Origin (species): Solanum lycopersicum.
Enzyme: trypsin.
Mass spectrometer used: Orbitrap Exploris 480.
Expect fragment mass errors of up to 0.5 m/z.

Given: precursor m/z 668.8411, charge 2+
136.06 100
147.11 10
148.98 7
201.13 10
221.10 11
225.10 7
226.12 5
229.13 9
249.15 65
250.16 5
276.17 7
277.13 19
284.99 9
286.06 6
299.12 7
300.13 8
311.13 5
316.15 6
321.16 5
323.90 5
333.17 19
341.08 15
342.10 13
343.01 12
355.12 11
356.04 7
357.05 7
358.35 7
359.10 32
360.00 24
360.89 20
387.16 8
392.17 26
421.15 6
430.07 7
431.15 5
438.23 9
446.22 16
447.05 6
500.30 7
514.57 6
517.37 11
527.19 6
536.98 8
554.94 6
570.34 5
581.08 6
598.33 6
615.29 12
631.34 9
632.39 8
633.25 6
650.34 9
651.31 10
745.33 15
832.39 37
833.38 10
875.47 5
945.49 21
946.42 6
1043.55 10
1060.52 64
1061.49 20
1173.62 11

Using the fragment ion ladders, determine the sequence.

The precursor at m/z 668.8411, charge 2+, has a neutral mass of 1335.668 Da.

y ladder (C-terminus first), start = water + proton (19.018):
y1 147.11: +128.09 = K/Q
y2 276.17: +129.06 = E
y3 333.17: +57.00 = G
y4 446.22: +113.05 = L/I
y5 517.37: +71.15 = A
y6 631.34: +113.97 = N
y7 745.33: +113.99 = N
y8 832.39: +87.06 = S
y9 945.49: +113.10 = L/I
y10 1060.52: +115.03 = D
y11 1173.62: +113.10 = L/I
From the final y ion to the full peptide (MH+): 163.05 = Y

Series: b; read from: N-terminus; start: a proton (1.007):
b2 277.13: +276.12 = maybe E + F, or E + M(+15.99), or L/I + Y; order not shown
b3 392.17: +115.04 = D

Peptide matched to the spectrum: YLDLSNNALGEK, computed mass 1335.667 Da. Caveat: nothing in these steps tells L from I or K from Q.

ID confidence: firm
Fragment assignments:
147.11	y1+
249.15	a2+
276.17	y2+
277.13	b2+
333.17	y3+
392.17	b3+
446.22	y4+
447.05	y4+ 13C
500.30	y5-NH3+
517.37	y5+
631.34	y6+
745.33	y7+
832.39	y8+
833.38	y8+ 13C
945.49	y9+
946.42	y9+ 13C
1043.55	b10-H2O+
1060.52	y10+
1173.62	y11+